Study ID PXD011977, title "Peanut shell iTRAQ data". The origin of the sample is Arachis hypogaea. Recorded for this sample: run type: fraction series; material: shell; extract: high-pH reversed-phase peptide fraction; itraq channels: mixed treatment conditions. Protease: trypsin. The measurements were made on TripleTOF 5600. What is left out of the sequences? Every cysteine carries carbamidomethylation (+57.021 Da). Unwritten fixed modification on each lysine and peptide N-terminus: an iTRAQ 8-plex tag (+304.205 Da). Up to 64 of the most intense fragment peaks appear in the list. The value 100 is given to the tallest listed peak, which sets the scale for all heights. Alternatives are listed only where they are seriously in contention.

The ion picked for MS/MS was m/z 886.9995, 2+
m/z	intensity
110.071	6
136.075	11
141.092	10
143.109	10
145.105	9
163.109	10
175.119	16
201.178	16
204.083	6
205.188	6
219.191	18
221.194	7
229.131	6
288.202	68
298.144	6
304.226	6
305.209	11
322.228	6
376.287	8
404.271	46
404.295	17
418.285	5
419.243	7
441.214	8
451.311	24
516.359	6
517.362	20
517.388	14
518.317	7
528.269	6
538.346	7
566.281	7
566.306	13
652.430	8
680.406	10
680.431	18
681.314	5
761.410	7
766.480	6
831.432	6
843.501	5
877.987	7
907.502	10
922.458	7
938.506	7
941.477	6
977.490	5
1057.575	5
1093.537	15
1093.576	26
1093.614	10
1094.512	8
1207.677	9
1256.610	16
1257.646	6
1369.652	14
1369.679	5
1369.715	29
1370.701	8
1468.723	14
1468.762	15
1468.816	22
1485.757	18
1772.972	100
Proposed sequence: VLYPTLTDYDIR - 99%
Chemical formula: C75[13C]7H129N18[15N]O24
Calculated mass: 1771.9663 Da
Mass error: +10.2 ppm
Cleavages seen: 7 of 11
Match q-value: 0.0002
Order taken from the database: P4-T7, Y9-D10
Interpreted peaks:
110.071	6	none
136.075	11	imm. Y
141.092	10	none
143.109	10	none
145.105	9	none
163.109	10	none
175.119	16	y1
201.178	16	none
204.083	6	none
205.188	6	none
219.191	18	none
221.194	7	none
229.131	6	none
288.202	68	y2
298.144	6	none
304.226	6	none
305.209	11	whole tag
322.228	6	none
376.287	8	a1
404.271	46	b1
404.295	17	none
418.285	5	none
419.243	7	none
441.214	8	none
451.311	24	none
516.359	6	none
517.362	20	b2
517.388	14	none
518.317	7	none
528.269	6	none
538.346	7	none
566.281	7	y4
566.306	13	none
652.430	8	a3
680.406	10	none
680.431	18	b3
681.314	5	y5
761.410	7	none
766.480	6	none
831.432	6	none
843.501	5	none
877.987	7	prec-H2O^2
907.502	10	none
922.458	7	none
938.506	7	none
941.477	6	none
977.490	5	none
1057.575	5	none
1093.537	15	y9
1093.576	26	none
1093.614	10	none
1094.512	8	none
1207.677	9	b8
1256.610	16	y10
1257.646	6	none
1369.652	14	none
1369.679	5	none
1369.715	29	y11
1370.701	8	none
1468.723	14	none
1468.762	15	none
1468.816	22	none
1485.757	18	b10
1772.972	100	prec